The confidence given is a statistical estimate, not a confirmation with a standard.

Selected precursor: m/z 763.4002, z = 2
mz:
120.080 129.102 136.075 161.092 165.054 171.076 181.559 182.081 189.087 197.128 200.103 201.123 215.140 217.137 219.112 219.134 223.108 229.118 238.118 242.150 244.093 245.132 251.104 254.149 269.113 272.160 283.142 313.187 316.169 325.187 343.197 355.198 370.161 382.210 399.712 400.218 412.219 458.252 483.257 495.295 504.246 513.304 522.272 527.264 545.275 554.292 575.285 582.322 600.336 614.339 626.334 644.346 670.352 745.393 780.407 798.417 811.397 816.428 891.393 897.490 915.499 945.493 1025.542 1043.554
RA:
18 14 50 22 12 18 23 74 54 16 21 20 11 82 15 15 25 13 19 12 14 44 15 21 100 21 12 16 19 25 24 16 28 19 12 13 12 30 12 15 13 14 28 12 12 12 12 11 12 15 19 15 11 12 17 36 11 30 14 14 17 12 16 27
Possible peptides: {"MIAQTVTAVAGLTSY": 0.99}
Monoisotopic mass: 1524.7858 Da
Mass error: +0.0 ppm
Bond coverage: 11 of 14
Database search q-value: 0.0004
Protein's organism: Homo sapiens
Order not fixed by the main ion series: M1-I2, Q4-T5, A10-G11
Labelled peaks: {"imm. Y": 136.08, "int(TS-28)": 161.09, "int(TS-18)": 171.08, "y1": 182.08, "int(TS)": 189.09, "int(LT-18)": 197.13, "int(AQ)": 200.10, "int(TV)": 201.12, "int(LT)": 215.14, "a2": 217.14, "int(AVA)": 242.15, "b2": 245.13, "y2-18": 251.10, "int(VTA-18)": 254.15, "y2": 269.11, "int(VTA)": 272.16, "int(IAQ)": 313.19, "b3": 316.17, "int(TAVA)": 343.20, "y3": 370.16, "int(AQTV)": 400.22, "b5-18": 527.26, "b5": 545.28, "b6-18": 626.33, "b6": 644.35, "b7": 745.39, "b8-18": 798.42, "b8": 816.43, "b9-18": 897.49, "b9": 915.50, "b11-18": 1025.54, "b11": 1043.55}

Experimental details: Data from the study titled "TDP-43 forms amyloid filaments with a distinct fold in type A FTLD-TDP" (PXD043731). Organism: Homo sapiens. The digest was prepared with chymotrypsin. Precursors were fragmented using HCD; instrument: Orbitrap Eclipse.